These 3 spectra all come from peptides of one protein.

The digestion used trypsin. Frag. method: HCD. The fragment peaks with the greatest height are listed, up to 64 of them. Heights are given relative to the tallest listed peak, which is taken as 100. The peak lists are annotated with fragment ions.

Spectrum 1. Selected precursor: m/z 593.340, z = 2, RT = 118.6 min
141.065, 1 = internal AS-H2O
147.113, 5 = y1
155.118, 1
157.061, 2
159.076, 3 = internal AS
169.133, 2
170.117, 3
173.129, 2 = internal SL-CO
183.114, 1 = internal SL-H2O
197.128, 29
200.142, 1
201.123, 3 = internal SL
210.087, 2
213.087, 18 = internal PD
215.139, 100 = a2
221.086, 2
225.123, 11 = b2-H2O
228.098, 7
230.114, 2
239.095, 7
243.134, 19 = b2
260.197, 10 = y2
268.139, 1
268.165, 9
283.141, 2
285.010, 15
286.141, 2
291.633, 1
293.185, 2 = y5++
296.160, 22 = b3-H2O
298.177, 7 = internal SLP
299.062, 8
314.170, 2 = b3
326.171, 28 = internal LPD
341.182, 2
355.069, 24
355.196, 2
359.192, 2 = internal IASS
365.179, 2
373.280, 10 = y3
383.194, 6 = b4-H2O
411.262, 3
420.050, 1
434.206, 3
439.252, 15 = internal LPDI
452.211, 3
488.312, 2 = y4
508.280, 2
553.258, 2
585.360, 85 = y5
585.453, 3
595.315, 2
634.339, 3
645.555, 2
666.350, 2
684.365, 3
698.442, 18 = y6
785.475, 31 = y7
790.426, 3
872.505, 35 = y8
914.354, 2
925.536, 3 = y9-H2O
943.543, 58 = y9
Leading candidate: EIASSLPDILK
Posterior probability: 99%

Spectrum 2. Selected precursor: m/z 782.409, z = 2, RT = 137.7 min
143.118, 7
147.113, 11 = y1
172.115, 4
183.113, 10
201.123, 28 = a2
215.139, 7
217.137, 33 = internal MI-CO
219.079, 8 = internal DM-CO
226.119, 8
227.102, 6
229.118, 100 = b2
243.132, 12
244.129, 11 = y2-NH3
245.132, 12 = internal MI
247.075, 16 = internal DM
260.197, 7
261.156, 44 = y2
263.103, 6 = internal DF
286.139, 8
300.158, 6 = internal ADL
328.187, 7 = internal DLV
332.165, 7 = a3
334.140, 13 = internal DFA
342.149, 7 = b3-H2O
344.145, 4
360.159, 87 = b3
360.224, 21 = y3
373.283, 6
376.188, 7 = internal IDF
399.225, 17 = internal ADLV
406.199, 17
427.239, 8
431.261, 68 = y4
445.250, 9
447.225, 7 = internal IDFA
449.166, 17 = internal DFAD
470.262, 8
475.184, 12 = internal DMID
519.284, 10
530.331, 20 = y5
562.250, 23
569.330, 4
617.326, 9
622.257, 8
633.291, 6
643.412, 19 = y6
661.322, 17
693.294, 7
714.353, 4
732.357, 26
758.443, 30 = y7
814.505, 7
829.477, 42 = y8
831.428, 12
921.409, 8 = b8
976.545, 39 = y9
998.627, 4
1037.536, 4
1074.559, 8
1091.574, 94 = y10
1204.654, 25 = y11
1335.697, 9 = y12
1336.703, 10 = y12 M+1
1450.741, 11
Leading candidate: IDMIDFADLVAVNK
Posterior probability: 99%

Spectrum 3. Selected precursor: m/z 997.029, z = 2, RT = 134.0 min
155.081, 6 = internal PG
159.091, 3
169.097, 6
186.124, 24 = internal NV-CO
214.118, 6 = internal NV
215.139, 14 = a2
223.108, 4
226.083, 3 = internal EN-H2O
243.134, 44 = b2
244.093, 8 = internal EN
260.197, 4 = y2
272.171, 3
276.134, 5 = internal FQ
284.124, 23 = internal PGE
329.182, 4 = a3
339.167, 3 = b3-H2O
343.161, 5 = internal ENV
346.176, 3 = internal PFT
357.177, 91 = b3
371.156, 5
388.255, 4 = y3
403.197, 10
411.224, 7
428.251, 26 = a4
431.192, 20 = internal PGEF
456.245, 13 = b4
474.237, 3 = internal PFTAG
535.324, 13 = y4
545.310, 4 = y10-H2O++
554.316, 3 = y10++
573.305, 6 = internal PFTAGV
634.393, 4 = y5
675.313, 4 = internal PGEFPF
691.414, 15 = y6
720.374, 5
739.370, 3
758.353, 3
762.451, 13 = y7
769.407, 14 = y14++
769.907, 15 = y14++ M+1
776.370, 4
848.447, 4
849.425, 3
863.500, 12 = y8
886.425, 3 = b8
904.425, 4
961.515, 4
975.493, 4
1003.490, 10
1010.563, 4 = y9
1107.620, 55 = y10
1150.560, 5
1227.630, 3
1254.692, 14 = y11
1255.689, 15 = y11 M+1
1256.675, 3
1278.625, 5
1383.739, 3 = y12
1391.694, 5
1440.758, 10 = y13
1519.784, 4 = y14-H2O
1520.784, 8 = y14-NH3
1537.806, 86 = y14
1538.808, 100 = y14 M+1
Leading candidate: LENVPGEFPFTAGVFQLK
Posterior probability: 99%

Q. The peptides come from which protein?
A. Fused isobutyryl-CoA mutase (icmF, Q6MLZ8, Bdellovibrio bacteriovorus).

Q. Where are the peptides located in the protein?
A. EIASSLPDILK (274-284), IDMIDFADLVAVNK (332-345), LENVPGEFPFTAGVFQLK (554-571).

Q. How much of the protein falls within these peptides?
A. 43 of its 1079 residues (4%).